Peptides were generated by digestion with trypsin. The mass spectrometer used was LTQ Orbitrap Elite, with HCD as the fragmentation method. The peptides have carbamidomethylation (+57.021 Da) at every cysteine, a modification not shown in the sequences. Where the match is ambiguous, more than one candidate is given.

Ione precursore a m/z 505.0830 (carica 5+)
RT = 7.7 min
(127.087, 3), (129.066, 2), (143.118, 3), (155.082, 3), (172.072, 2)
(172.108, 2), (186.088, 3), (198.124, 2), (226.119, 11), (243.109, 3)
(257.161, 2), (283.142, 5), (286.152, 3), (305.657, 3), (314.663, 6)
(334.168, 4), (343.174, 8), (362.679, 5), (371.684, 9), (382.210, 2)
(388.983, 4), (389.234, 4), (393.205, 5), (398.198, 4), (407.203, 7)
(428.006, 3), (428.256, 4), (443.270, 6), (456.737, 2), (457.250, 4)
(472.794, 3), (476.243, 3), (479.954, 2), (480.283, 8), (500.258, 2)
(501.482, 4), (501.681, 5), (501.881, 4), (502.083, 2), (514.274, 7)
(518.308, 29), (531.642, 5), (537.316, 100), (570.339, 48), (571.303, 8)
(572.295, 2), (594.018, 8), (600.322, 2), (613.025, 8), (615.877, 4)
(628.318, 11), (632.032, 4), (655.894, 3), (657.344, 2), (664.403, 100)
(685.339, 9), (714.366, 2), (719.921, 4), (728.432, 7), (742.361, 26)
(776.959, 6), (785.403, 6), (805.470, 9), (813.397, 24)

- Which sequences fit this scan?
  TRAGAGGGGGAVGPQPSAKPRPKPPPR (confidence 99%)

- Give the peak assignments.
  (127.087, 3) GP-28 internal, (129.066, 2) AG internal, (143.118, 3) ?, (155.082, 3) GP internal, (172.072, 2) GGG internal
(172.108, 2) ?, (186.088, 3) GAG internal, (198.124, 2) PQ-28 internal, (226.119, 11) PQ internal, (243.109, 3) GAGG internal
(257.161, 2) ?, (283.142, 5) GPQ internal, (286.152, 3) b7^2, (305.657, 3) b8-18^2, (314.663, 6) b8^2
(334.168, 4) b9-18^2, (343.174, 8) b9^2, (362.679, 5) b10-18^2, (371.684, 9) b10^2, (382.210, 2) VGPQ internal
(388.983, 4) ?, (389.234, 4) ?, (393.205, 5) ?, (398.198, 4) b11-18^2, (407.203, 7) b11^2
(428.006, 3) ?, (428.256, 4) ?, (443.270, 6) y12^3, (456.737, 2) b12^2, (457.250, 4) b5
(472.794, 3) y8^2, (476.243, 3) b13-18^2, (479.954, 2) ?, (480.283, 8) ?, (500.258, 2) ?
(501.482, 4) p-18^5, (501.681, 5) p-17^5, (501.881, 4) p-17^5 13C, (502.083, 2) p-17^5 13C2, (514.274, 7) b6
(518.308, 29) y14^3, (531.642, 5) ?, (537.316, 100) y15^3, (570.339, 48) y16^3, (571.303, 8) ?
(572.295, 2) ?, (594.018, 8) y17^3, (600.322, 2) a8, (613.025, 8) y18^3, (615.877, 4) y11^2
(628.318, 11) b8, (632.032, 4) y19^3, (655.894, 3) y12-17^2, (657.344, 2) a9, (664.403, 100) y12^2
(685.339, 9) b9, (714.366, 2) a10, (719.921, 4) y13-17^2, (728.432, 7) y13^2, (742.361, 26) b10
(776.959, 6) y14^2, (785.403, 6) a11, (805.470, 9) y15^2, (813.397, 24) b11

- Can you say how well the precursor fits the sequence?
  Calculated m/z 505.0830 implies an error of 0.0 ppm.

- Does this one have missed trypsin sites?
  Count: 1. Location: after R2.